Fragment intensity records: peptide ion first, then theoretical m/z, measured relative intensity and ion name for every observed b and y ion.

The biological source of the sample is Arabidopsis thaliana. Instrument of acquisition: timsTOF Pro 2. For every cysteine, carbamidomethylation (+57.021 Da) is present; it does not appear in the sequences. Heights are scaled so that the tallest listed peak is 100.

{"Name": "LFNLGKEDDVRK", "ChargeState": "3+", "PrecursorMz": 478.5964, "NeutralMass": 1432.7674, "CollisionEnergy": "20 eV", "moz": [259.158,375.203,402.282,473.751,530.293,587.315,632.336,660.849,761.379,802.446,889.474,917.473,946.495], "intensity": [67,40,71,63,87,100,6,77,13,40,25,40,28], "ann": ["y4++","b3+","y3+","y8++","y9++","y10++","y5+","y11++","y6+","b7+","y7+","b8+","y8+"]}

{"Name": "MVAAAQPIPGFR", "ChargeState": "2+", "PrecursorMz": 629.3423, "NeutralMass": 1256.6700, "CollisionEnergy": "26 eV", "moz": [302.153,476.262,572.286,589.346,669.339,686.398,782.423,814.457,885.494,1027.568], "intensity": [37,63,27,67,22,100,26,18,40,33], "ann": ["b3+","y4+","b6+","y5+","b7+","y6+","b8+","y7+","y8+","y10+"]}

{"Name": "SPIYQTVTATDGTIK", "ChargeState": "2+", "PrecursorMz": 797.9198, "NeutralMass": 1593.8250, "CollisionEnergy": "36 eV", "moz": [533.293,589.298,634.341,806.425,905.494,1006.542,1335.643], "intensity": [26,100,68,41,50,51,26], "ann": ["y5+","b5+","y6+","y8+","y9+","y10+","b13+"]}